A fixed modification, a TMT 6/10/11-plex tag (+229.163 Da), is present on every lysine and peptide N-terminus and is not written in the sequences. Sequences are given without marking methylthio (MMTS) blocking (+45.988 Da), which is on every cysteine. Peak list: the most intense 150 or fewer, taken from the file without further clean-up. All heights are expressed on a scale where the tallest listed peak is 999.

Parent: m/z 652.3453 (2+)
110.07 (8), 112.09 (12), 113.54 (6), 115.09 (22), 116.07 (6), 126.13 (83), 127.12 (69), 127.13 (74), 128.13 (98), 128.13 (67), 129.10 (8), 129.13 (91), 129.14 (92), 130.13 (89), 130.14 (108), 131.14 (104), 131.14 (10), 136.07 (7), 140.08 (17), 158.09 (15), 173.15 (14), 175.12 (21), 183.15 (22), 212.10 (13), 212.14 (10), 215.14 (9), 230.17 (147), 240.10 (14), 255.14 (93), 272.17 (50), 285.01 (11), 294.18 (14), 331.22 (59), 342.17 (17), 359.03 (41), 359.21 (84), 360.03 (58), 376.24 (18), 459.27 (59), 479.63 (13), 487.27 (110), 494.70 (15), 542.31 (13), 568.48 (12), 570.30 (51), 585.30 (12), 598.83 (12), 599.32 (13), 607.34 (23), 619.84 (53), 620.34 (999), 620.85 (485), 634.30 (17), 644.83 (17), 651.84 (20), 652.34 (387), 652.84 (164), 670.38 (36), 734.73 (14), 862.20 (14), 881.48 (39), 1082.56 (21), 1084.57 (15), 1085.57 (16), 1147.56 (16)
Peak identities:
175.12 y1
272.17 y2
670.38 y6
359.21 b1
487.27 b2
634.30 b3
158.09 y1-NH3
255.14 y2-NH3
342.17 y3-NH3
881.48 y8-CH4SO
570.30 b3-CH4SO
331.22 a1
459.27 a2
620.34 prec-CH4SO(2+)
652.34 prec(2+)
112.09 imm(R-NH3)
230.17 cleaved tag
126.13 reporter ion
127.12 reporter ion
127.13 reporter ion
128.13 reporter ion
128.13 reporter ion
129.13 reporter ion
129.14 reporter ion
130.13 reporter ion
130.14 reporter ion
131.14 reporter ion
131.14 reporter ion
620.85 prec-CH4SO(2+) iso1
652.84 prec(2+) iso1
Proposed sequence: EQM[Oxidation]PLTSPR, probability 99%
Precursor error: -3.4 ppm
Explained intensity: 86%
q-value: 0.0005
Measured neutral mass: 1302.676 Da
Order not fixed by the main ion series: P4-S7

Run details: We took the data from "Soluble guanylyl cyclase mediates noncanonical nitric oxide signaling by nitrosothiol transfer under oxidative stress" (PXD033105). Species in the dataset: Mus musculus and Rattus norvegicus. Peptides were generated by digestion with trypsin. Acquisition instrument: Q Exactive HF.